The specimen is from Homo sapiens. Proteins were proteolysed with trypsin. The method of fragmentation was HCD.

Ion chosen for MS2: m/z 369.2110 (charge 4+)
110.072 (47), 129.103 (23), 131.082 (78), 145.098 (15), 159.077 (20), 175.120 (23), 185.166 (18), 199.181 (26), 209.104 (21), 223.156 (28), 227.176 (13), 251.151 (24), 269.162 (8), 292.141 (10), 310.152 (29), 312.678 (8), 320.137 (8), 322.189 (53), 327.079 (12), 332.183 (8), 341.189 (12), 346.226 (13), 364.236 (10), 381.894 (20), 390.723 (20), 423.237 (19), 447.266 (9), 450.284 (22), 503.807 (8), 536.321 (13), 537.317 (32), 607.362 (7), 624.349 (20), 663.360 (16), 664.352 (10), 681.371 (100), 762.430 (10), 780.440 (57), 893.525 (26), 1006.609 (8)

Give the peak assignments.
- 175.120: y1 +R
- 322.189: y2 +F
- 450.284: y3 +K
- 537.317: y4 +S
- 269.162: y4²⁺
- 624.349: y5 +S
- 312.678: y5²⁺
- 681.371: y6 +G
- 341.189: y6²⁺
- 780.440: y7 +V
- 390.723: y7²⁺
- 893.525: y8 +I
- 447.266: y8²⁺
- 1006.609: y9 +I
- 503.807: y9²⁺
- 381.894: y10³⁺ +H
- 159.077: b2 +SA
- 663.360: y6-H2O
- 332.183: y6-H2O²⁺
- 762.430: y7-H2O
- 131.082: a2
- 199.181: II-CO internal
- 209.104: AH internal
- 223.156: HI-CO internal
- 227.176: II internal
- 251.151: HI internal
- 292.141: TAH-H2O internal
- 310.152: TAH internal
- 364.236: HII internal
- 423.237: TAHI internal
- 110.072: immonium H

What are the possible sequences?
SATAHIIVGSSKFR (0.99)

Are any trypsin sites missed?
1, after K12.